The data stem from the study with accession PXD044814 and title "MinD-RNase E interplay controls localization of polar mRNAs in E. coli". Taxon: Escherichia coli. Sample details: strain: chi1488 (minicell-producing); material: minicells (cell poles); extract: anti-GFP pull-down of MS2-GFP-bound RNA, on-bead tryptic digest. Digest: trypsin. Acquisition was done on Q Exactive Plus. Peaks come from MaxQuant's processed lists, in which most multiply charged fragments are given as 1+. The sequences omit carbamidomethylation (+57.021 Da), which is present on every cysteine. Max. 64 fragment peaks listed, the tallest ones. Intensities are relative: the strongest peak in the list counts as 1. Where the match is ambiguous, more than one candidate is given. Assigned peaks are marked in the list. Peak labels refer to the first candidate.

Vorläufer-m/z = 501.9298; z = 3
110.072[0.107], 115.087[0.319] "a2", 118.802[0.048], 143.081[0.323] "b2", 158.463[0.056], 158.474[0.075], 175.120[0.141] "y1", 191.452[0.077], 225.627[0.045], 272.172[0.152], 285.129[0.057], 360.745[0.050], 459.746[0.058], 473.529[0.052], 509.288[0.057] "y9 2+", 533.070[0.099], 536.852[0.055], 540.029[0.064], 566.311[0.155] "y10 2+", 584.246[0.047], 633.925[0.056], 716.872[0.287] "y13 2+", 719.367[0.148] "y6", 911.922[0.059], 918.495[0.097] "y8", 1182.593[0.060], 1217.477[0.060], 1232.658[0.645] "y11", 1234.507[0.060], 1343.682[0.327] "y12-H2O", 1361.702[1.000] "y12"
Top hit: AAETNVAKSEAEKR [secure]
Elemental formula: C61H106N20O24 | Monoisotopic mass: 1502.7689 Da | Backbone bonds with an ion: 8 of 13 | From protein: Galactofuranose-binding protein YtfQ (ytfQ, P39325) | Protein's organism: Escherichia coli | Order not shown by the fragments: A7-K8, S9-K13